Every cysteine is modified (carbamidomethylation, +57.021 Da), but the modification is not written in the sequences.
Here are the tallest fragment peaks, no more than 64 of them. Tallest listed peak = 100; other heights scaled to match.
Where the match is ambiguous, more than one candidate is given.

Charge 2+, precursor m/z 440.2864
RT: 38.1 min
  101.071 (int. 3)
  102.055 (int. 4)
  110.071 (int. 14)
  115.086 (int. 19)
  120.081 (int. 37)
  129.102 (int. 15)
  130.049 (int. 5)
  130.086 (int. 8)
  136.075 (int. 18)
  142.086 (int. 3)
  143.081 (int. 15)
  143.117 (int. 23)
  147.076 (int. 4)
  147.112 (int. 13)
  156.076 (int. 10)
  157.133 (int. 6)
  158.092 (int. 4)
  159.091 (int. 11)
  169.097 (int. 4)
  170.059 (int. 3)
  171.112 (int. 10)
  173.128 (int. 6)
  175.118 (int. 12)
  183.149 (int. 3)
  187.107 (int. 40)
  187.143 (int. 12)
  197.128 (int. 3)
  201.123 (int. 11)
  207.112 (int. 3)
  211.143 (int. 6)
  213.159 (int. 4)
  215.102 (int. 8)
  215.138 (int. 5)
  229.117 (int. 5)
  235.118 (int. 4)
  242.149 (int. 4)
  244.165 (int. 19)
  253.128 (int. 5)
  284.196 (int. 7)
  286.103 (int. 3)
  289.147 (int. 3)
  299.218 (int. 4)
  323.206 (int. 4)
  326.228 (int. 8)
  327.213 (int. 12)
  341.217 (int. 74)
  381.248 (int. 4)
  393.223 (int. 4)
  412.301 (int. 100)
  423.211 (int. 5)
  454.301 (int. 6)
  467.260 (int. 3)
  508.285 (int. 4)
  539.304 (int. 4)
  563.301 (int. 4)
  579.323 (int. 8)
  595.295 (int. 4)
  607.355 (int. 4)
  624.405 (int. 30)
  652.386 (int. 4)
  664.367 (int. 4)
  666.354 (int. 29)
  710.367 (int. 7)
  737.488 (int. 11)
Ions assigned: 147.11 -> y1, 244.17 -> y2, 341.22 -> y3, 454.30 -> y4, 284.20 -> y5++, 624.41 -> y6, 737.49 -> y7, 143.08 -> b2, 129.10 -> y1-H2O, 130.09 -> y1-NH3, 323.21 -> y3-H2O, 115.09 -> a2, 242.15 -> internal ALG, 381.25 -> internal GLLP
First choice: AALGLLPPK
How sure: very strong
Modifications: none; Formula: C42H74N10O10; Precursor mass error: -0.8 ppm; Intensity explained: 31%; Backbone bonds with an ion: 7 of 8; From protein: (S)-3-amino-2-methylpropionate transaminase (LOC116302375, A0A6P8IM98); Measured neutral mass: 878.558 Da

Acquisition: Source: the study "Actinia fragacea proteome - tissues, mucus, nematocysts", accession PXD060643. Species sampled: Actinia fragacea. Experimental condition: extract: SDT buffer protein extract, trypsin digest. Digestion was done with trypsin. Acquired on Q Exactive HF with HCD.